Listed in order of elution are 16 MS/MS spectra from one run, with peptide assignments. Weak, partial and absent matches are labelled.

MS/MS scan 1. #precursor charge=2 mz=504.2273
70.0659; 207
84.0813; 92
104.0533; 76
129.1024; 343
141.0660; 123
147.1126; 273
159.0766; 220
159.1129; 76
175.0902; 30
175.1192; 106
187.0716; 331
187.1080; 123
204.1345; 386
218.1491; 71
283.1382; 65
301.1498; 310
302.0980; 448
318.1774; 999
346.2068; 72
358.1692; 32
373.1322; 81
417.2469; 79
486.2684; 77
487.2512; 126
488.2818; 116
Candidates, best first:
1) ADDAM(ox)AAAQK: near certain, 99%
Monoisotopic mass: 1006.4390 Da | Bond coverage: 7 of 9 | Species: Pseudomonas putida | Precursor neutral mass: 1006.440 Da | Residues whose order the peaks leave open: A1-D2, A8-Q9
Annotated peaks: imm. K-NH3 84.08, imm. M 104.05, y1-H2O 129.10, y1 147.11, a2 159.08, b2 187.07, b3 302.10, y3 346.21, b4 373.13, y4 417.25, y5 488.28

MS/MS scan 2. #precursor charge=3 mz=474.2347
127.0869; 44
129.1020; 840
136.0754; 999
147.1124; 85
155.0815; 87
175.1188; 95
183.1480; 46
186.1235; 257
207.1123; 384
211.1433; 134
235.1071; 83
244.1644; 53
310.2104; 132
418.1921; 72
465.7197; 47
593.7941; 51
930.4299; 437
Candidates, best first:
1) YAAGKPAC(cam)ATDAPK: very likely, 90%
Monoisotopic mass: 1419.6816 Da | Bond coverage: 4 of 13 | Species: Pseudomonas putida | Precursor neutral mass: 1419.682 Da | Residues whose order the peaks leave open: Y1-A2, A3-K5, P6-A12
Annotated peaks: y1-H2O 129.10, imm. Y 136.08, y1 147.11, internal GK 186.12, a2 207.11, b2 235.11, y2 244.16, y9(2+) 465.72, y12(2+) 593.79, y9 930.43

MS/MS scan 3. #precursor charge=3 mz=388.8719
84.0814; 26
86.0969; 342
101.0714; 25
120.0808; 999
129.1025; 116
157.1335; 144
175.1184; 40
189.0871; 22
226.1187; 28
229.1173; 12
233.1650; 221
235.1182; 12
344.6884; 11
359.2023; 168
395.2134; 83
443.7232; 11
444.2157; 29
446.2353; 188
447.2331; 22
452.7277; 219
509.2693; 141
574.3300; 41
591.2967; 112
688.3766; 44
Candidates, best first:
1) FLDTNKSPSR: near certain, 99%
Monoisotopic mass: 1163.5935 Da | Bond coverage: 8 of 9 | Species: Pseudomonas putida | Precursor neutral mass: 1163.594 Da | Residues whose order the peaks leave open: P8-S9
Annotated peaks: imm. K-NH3 84.08, imm. L/I 86.10, imm. F 120.08, y1 175.12, internal LD 229.12, a2 233.17, y6(2+) 344.69, y3 359.20, y7(2+) 395.21, b8-NH3(2+) 443.72, y8-NH3(2+) 444.22, y4 446.24, y8(2+) 452.73, y9(2+) 509.27, y5 574.33, y6 688.38

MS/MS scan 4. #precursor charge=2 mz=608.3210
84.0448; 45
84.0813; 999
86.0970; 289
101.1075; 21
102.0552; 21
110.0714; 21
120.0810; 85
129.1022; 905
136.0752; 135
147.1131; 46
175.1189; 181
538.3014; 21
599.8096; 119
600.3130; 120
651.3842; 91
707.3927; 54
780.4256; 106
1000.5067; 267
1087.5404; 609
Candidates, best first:
1) KSGYELTYVR: near certain, 99%
Monoisotopic mass: 1214.6295 Da | Bond coverage: 6 of 9 | Species: Pseudomonas putida | Precursor neutral mass: 1214.627 Da | Residues whose order the peaks leave open: G3-Y4, T7-V9
Annotated peaks: imm. E-H2O 84.04, imm. K-NH3 84.08, imm. L/I 86.10, a1 101.11, imm. E 102.06, imm. Y 136.08, y1 175.12, y4 538.30, precursor-NH3(2+) 599.81, precursor-NH3(2+) 13C 600.31, y5 651.38, y6 780.43, y8 1000.51, y9 1087.54

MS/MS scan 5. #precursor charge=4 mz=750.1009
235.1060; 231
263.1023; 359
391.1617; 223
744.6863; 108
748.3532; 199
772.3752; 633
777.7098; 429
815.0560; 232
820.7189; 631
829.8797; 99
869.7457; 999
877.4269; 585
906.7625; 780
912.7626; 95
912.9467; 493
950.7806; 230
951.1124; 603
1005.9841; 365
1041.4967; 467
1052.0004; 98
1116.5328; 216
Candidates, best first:
1) FDQFEVETTNKDGLREPQDSNSTSPR: very likely, 90%
Monoisotopic mass: 2996.3748 Da | Bond coverage: 10 of 25 | Species: Pseudomonas putida | Precursor neutral mass: 2996.374 Da | Residues whose order the peaks leave open: T8-K11, G13-D19, S20-R26
Annotated peaks: a2 235.11, b2 263.10, b3 391.16, y20(3+) 744.69, y7 748.35, y14(2+) 772.38, y21(3+) 777.71, y22(3+) 820.72, y15(2+) 829.88, y23(3+) 869.75, y25(3+) 950.78, y25(3+) 13C 951.11, y19(2+) 1052.00, y20(2+) 1116.53

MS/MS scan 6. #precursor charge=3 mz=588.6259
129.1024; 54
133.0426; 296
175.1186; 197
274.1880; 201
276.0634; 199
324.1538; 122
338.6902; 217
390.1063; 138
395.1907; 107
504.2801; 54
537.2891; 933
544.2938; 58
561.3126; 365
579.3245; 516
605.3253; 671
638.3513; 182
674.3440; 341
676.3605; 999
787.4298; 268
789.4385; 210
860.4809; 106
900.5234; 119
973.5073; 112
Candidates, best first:
1) C(cam)DNVDIFILHPHQR: near certain, 99%
Monoisotopic mass: 1762.8573 Da | Bond coverage: 8 of 13 | Species: Pseudomonas putida | Precursor neutral mass: 1762.856 Da | Residues whose order the peaks leave open: C1-D2, D5-F7, P11-Q13
Annotated peaks: a1 133.04, y1 175.12, b2 276.06, b3 390.11, y4 537.29, y10(2+) 638.35, y5 674.34, y6 787.43, y7 900.52

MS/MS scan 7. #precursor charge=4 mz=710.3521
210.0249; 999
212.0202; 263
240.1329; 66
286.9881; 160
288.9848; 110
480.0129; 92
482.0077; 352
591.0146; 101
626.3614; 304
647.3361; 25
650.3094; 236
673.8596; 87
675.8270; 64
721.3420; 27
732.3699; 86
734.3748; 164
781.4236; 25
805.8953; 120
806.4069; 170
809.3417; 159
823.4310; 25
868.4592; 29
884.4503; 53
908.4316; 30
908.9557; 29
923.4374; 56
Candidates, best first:
1) DGQPAYKDFPDLAGKNVVTTAGTTSER: toss-up, 60%
Precursor neutral mass: 2837.379 Da
Annotated peaks: y6 650.31, y13-NH3(2+) 673.86, y7 721.34, b17(2+) 908.96, y9 923.44

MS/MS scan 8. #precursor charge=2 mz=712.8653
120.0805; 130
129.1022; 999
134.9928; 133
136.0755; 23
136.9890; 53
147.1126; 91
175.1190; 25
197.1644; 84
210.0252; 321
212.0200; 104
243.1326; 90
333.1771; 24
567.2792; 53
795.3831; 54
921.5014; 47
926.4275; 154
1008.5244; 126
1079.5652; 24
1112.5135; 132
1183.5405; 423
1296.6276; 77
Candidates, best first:
1) KIAWMEVYAGEK: near certain, 99%
Monoisotopic mass: 1423.7170 Da | Bond coverage: 8 of 11 | Species: Pseudomonas putida | Precursor neutral mass: 1423.716 Da | Residues whose order the peaks leave open: E6-V7, Y8-A9, G10-E11
Annotated peaks: y1-H2O 129.10, imm. Y 136.08, y1 147.11, y3 333.18, y5 567.28, y7 795.38, y8 926.43, y9 1112.51, y10 1183.54, y11 1296.63

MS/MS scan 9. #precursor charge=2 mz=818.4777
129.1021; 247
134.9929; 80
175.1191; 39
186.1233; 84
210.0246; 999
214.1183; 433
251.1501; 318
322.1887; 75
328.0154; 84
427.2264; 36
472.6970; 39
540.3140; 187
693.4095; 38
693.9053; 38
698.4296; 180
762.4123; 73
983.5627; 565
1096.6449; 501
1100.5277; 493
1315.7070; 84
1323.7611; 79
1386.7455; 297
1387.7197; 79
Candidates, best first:
1) VNVNIIGLDGRPQLK: very likely, 90%
Monoisotopic mass: 1634.9468 Da | Bond coverage: 6 of 14 | Species: Pseudomonas putida | Precursor neutral mass: 1634.941 Da | Residues whose order the peaks leave open: V1-N2, G7-D9, G10-K15
Annotated peaks: y1-H2O 129.10, a2 186.12, b2 214.12, b4 427.23, b5 540.31, y6 698.43, y9 983.56, y10 1096.64, y12 1323.76

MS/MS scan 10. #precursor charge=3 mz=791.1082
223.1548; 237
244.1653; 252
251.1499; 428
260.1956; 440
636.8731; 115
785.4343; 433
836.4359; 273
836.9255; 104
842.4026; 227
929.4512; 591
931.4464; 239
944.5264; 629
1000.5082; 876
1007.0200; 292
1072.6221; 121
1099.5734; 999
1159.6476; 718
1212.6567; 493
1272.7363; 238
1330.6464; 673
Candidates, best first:
1) IGRTEIEGSGVLSKEDIVEVLK: very likely, 90%
Monoisotopic mass: 2370.3006 Da | Bond coverage: 8 of 21 | Species: Pseudomonas putida | Precursor neutral mass: 2370.303 Da | Residues whose order the peaks leave open: I1-G10, E15-D16, I17-E19, L21-K22
Annotated peaks: y2 260.20, y11(2+) 636.87, precursor-NH3(3+) 785.43, b16(2+) 836.44, y8 944.53, b10 1000.51, b19(2+) 1007.02, y9 1072.62, b11 1099.57, y10 1159.65, b12 1212.66, y11 1272.74

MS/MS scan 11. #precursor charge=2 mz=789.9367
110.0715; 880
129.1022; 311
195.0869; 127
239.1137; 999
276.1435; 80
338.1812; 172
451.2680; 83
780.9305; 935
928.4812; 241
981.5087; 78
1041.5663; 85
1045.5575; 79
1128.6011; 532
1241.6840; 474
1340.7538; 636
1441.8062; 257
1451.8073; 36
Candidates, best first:
1) HTVISLTYIYGVGR: very likely, 90%
Monoisotopic mass: 1577.8566 Da | Bond coverage: 6 of 13 | Species: Pseudomonas putida | Precursor neutral mass: 1577.859 Da | Residues whose order the peaks leave open: T7-R14
Annotated peaks: imm. H 110.07, b2 239.11, b3 338.18, b4 451.27, precursor-H2O(2+) 780.93, y8 928.48, y9 1041.57, y10 1128.60, y11 1241.68, y12 1340.75, y13 1441.81

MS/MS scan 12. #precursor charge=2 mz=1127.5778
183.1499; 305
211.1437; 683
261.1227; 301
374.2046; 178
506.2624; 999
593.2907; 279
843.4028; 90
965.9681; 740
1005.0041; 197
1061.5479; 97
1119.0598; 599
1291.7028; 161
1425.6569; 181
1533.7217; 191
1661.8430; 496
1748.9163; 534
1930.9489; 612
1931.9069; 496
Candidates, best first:
1) LPLPTAQGEVREPSWSPYLN: very likely, 90%
Monoisotopic mass: 2253.1430 Da | Bond coverage: 8 of 19 | Species: Pseudomonas putida | Precursor neutral mass: 2253.141 Da | Residues whose order the peaks leave open: L1-P2, P4-Q7, G8-E12, P13-W15, P17-Y18
Annotated peaks: a2 183.15, b2 211.14, internal PY 261.12, internal PYL 374.20, y4 506.26, y5 593.29, y17(2+) 965.97, b18(2+) 1005.00, b19(2+) 1061.55, precursor-NH3(2+) 1119.06, b12 1291.70, y13 1533.72, b15 1661.84, b16 1748.92, y17 1930.95

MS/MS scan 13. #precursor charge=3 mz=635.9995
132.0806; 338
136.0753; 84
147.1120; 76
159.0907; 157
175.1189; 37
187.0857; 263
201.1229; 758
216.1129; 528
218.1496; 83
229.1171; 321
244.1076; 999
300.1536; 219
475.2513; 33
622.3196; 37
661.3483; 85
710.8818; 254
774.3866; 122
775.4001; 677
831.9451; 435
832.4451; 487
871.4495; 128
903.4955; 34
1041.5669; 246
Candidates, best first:
1) GWIEVFRDPALFEQAK: near certain, 99%
Monoisotopic mass: 1904.9785 Da | Bond coverage: 9 of 15 | Species: Pseudomonas putida | Precursor neutral mass: 1904.977 Da | Residues whose order the peaks leave open: G1-W2, F6-D8, P9-L11, E13-Q14
Annotated peaks: y1 147.11, imm. W 159.09, y2-NH3 201.12, a2 216.11, y2 218.15, internal EV 229.12, b2 244.11, y4 475.25, y5 622.32, y11(2+) 661.35, y12(2+) 710.88, y13(2+) 775.40, y14(2+) 831.95, y14(2+) 13C 832.45, b7-NH3 871.45, y8 903.50

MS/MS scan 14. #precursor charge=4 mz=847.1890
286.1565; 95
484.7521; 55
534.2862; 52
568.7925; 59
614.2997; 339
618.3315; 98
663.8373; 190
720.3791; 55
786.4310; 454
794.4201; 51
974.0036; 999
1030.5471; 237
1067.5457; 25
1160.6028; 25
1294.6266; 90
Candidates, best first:
1) ELFVRHDAVC(cam)VLPYDPARDEVVLIEQFR: toss-up, 60%
Precursor neutral mass: 3384.727 Da
Annotated peaks: b8(2+) 484.75, b9(2+) 534.29, b10(2+) 614.30, b11(2+) 663.84, b12(2+) 720.38, y13(2+) 786.43, y16(2+) 974.00, y17(2+) 1030.55

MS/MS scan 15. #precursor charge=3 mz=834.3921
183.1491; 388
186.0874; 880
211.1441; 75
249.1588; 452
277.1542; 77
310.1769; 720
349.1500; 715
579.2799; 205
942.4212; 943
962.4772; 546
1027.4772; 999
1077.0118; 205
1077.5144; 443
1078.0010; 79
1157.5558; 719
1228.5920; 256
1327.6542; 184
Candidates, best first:
1) ANYVGLPC(cam)VDRYIFGYGMDYK: very likely, 90%
Monoisotopic mass: 2500.1555 Da | Bond coverage: 5 of 20 | Species: Pseudomonas putida | Precursor neutral mass: 2500.154 Da | Residues whose order the peaks leave open: A1-N2, G5-L6, P7-D19, Y20-K21
Annotated peaks: internal LP-CO 183.15, b2 186.09, internal LP 211.14, y2 310.18, b3 349.15, y15(2+) 942.42, y17(2+) 1027.48, y18(2+) 1077.01, y18(2+) 13C 1077.51
Probably co-isolated: LYADKGWQPIVAPEMEFYLTK, charge 3, m/z 833.76; its peaks: b2 277.15, b8 962.48, y9 1157.56, y10 1228.59, y11 1327.65

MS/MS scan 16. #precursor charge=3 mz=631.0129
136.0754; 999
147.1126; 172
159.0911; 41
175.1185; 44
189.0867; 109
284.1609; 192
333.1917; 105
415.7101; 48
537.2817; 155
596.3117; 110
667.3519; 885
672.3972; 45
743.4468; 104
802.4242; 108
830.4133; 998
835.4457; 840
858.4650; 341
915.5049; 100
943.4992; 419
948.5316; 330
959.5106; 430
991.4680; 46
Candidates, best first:
1) RGGEPVAYILGLQGFWK: near certain, 99%
Monoisotopic mass: 1890.0152 Da | Bond coverage: 8 of 16 | Species: Pseudomonas putida | Precursor neutral mass: 1890.017 Da | Residues whose order the peaks leave open: R1-V6, G11-Q13, G14-F15
Annotated peaks: imm. Y 136.08, y1 147.11, imm. W 159.09, y2 333.19, b8(2+) 415.71, y4 537.28, b6 596.31, b7 667.35, y14-NH3(2+) 802.42, b8 830.41, y7 835.45, a9 915.50, b9 943.50, y8 948.53

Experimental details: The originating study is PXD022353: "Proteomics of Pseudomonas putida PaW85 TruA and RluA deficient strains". Organism: Pseudomonas putida KT2440. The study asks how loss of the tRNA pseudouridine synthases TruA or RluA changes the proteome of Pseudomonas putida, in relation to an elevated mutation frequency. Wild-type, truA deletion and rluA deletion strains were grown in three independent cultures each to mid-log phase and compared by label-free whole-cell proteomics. Sample details: strain: PaW85 (KT2440 isogenic); material: whole cells; genotype: rluA deletion; medium: M9 glucose + casamino acids; time: mid-log phase. The enzyme used for digestion was trypsin. These spectra were measured on LTQ Orbitrap XL.